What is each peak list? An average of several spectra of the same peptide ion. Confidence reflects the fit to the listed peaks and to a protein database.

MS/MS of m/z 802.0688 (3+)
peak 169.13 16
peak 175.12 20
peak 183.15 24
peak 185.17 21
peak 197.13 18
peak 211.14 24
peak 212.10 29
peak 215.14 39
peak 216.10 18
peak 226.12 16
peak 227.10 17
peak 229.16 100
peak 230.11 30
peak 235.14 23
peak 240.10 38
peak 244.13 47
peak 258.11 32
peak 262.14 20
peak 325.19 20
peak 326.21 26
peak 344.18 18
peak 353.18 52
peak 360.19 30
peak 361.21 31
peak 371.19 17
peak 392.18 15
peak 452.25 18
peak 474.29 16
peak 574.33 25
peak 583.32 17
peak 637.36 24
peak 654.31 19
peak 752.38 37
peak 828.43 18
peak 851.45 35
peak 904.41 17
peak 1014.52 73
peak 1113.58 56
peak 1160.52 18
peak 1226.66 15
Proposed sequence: EQLVNTYDNTLVYVDYIVDK
Estimated probability: 99%
Could also be: none close
Matched intensity: 59%
Cleavages seen: 11 of 19
From protein: Phosphoethanolamine transferase EptA (eptA, P30845)
Position in protein: 415-434
Taxon: Escherichia coli
Fragment ions: 262.14: y2, 361.21: y3, 474.29: y4, 637.36: y5, 752.38: y6, 851.45: y7, 1014.52: y8, 1113.58: y9, 1226.66: y10, 258.11: b2, 371.19: b3, 244.13: y2-H2O, 344.18: y3-NH3, 240.10: b2-H2O, 353.18: b3-H2O, 452.25: b4-H2O, 1160.52: b10-H2O, 230.11: a2, 197.13: internal TL-H2O, 215.14: internal TL, 216.10: internal NT, 392.18: internal DYI

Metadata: Organism of origin: Escherichia coli. The fragments were produced by HCD.